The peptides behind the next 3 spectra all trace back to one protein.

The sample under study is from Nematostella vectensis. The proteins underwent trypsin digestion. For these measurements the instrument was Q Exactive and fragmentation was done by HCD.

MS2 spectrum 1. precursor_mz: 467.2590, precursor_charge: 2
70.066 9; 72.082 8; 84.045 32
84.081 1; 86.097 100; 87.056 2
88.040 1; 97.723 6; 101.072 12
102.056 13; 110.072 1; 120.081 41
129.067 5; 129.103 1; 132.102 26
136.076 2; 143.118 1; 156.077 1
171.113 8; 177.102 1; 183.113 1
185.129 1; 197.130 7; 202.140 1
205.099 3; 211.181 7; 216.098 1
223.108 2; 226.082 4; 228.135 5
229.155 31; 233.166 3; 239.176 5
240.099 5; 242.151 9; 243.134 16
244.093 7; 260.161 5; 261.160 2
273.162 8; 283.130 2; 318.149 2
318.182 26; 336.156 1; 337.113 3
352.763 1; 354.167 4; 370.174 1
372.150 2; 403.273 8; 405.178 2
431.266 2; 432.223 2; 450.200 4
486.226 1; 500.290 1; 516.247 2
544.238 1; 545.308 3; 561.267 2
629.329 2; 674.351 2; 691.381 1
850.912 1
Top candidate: IGFLNEQL
P(correct): 99%
Also possible: none found
Labelled peaks: 84.045 -> imm. E-H2O | 86.097 -> imm. L/I | 87.056 -> imm. N | 101.072 -> imm. Q | 102.056 -> imm. E | 120.081 -> imm. F | 132.102 -> y1 | 143.118 -> a2 | 171.113 -> b2 | 177.102 -> internal-GF-CO | 205.099 -> internal-GF | 216.098 -> internal-NE-CO | 226.082 -> internal-NE-H2O | 228.135 -> internal-LN | 233.166 -> internal-FL-CO | 242.151 -> y2-H2O | 243.134 -> y2-NH3 | 244.093 -> internal-NE | 260.161 -> y2 | 261.160 -> internal-FL | 318.182 -> b3 | 372.150 -> internal-NEQ | 403.273 -> a4 | 431.266 -> b4 | 432.223 -> internal-GFLN | 486.226 -> y4-NH3 | 545.308 -> b5 | 674.351 -> b6

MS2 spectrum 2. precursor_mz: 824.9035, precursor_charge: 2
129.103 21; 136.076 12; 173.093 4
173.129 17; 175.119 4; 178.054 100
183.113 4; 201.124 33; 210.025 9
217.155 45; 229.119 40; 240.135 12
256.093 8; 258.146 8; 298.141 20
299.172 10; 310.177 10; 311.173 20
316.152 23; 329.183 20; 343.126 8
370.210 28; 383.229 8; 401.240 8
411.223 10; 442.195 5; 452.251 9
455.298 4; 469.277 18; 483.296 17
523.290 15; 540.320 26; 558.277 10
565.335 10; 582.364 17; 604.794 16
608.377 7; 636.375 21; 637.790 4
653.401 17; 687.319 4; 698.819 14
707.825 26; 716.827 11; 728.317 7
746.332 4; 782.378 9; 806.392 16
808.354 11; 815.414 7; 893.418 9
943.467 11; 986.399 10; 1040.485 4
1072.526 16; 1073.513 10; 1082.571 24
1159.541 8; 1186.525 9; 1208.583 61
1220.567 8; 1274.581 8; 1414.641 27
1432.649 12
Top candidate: LDSLEEKQESDGTVV
P(correct): 99%
Also possible: none found
Labelled peaks: 201.124 -> a2 | 217.155 -> y2 | 229.119 -> b2 | 240.135 -> internal-GTV-H2O | 258.146 -> internal-GTV | 298.141 -> b3-H2O | 316.152 -> b3 | 411.223 -> b4-H2O | 558.277 -> b5 | 637.790 -> b11^2+ | 687.319 -> b6 | 707.825 -> b13-H2O^2+ | 716.827 -> b13^2+ | 815.414 -> b7 | 943.467 -> b8 | 1072.526 -> b9 | 1073.513 -> y10-H2O | 1159.541 -> b10 | 1220.567 -> y11 | 1274.581 -> b11 | 1414.641 -> b13-H2O | 1432.649 -> b13

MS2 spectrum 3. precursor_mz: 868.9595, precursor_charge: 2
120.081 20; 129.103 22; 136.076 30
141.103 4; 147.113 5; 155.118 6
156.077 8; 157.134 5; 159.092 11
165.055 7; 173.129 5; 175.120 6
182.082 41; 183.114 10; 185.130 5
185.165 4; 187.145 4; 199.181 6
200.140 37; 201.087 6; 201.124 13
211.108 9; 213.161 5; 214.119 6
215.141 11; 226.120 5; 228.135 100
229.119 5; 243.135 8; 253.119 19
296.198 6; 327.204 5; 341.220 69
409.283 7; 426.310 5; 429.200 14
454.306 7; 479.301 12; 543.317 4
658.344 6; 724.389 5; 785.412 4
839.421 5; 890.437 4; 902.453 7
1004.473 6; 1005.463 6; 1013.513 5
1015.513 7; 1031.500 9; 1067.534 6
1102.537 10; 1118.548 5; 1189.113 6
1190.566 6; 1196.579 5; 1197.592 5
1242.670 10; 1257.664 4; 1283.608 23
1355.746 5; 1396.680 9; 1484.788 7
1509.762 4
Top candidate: INLLSEDLDKTLEAY
P(correct): 99%
Also possible: none found
Labelled peaks: 136.076 -> imm. Y | 173.129 -> internal-LS-CO | 182.082 -> y1 | 183.114 -> internal-LS-H2O | 187.145 -> internal-TL-CO | 200.140 -> a2 | 201.087 -> internal-EA | 201.124 -> internal-LS | 211.108 -> b2-NH3 | 215.141 -> internal-TL | 228.135 -> b2 | 229.119 -> internal-DL | 243.135 -> internal-LE | 253.119 -> y2 | 341.220 -> b3 | 426.310 -> a4 | 454.306 -> b4 | 724.389 -> y6 | 785.412 -> b7 | 839.421 -> y7 | 1013.513 -> b9 | 1067.534 -> y9 | 1196.579 -> y10 | 1197.592 -> y10 13C | 1242.670 -> b11 | 1283.608 -> y11 | 1355.746 -> b12 | 1396.680 -> y12 | 1484.788 -> b13 | 1509.762 -> y13

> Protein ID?
Tropomyosin (NEMVEDRAFT_v1g109978, A7S9G3).

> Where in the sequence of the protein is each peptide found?
INLLSEDLDKTLEAY (50-64), LDSLEEKQESDGTVV (71-85), IGFLNEQL (183-190).

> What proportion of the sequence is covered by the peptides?
Coverage 16% (38/244 residues).